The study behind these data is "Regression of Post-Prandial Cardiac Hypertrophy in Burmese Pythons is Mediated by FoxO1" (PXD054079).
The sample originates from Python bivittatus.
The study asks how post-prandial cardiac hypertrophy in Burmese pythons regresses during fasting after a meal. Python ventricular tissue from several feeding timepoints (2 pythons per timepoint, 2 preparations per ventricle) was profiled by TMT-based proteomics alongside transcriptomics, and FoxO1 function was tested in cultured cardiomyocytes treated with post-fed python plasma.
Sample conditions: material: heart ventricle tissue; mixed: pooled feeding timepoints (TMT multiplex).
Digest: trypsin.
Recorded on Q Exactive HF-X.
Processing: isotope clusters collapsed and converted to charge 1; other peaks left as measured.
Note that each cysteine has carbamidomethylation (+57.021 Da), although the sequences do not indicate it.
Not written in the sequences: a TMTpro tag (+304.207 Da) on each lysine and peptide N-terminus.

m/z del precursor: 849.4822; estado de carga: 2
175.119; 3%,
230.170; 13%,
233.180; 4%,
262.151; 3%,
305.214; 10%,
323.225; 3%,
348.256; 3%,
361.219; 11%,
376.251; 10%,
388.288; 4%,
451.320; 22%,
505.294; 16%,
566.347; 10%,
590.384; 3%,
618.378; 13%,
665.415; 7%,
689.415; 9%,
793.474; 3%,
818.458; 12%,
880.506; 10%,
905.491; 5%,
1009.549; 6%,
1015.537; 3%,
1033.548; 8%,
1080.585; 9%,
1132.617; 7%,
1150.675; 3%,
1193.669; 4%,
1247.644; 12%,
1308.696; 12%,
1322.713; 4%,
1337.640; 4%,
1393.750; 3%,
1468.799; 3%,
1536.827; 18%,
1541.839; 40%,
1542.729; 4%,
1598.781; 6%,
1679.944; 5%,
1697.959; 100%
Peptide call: AEIAESQVN(+0.98)K
Probability correct: 99%
PTMs: deamidation on N9
Intensity explained: 67%
Bonds covered: 9 of 9
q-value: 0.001
Source protein: Myosin heavy chain, cardiac muscle isoform isoform X3 (LOC103050634, A0A9F2QWV4)
Organism: Python bivittatus
Residues whose order the peaks leave open: none
Assigned peaks: 451.320 (y1+); 566.347 (y2+); 665.415 (y3+); 793.474 (y4+); 880.506 (y5+); 1009.549 (y6+); 1080.585 (y7+); 1193.669 (y8+); 1322.713 (y9+); 376.251 (b1+); 505.294 (b2+); 618.378 (b3+); 689.415 (b4+); 818.458 (b5+); 905.491 (b6+); 1033.548 (b7+); 1132.617 (b8+); 1247.644 (b9+); 1015.537 (b7-H2O+); 348.256 (a1+); 590.384 (a3+); 1697.959 (parent+); 305.214 (cleaved tag)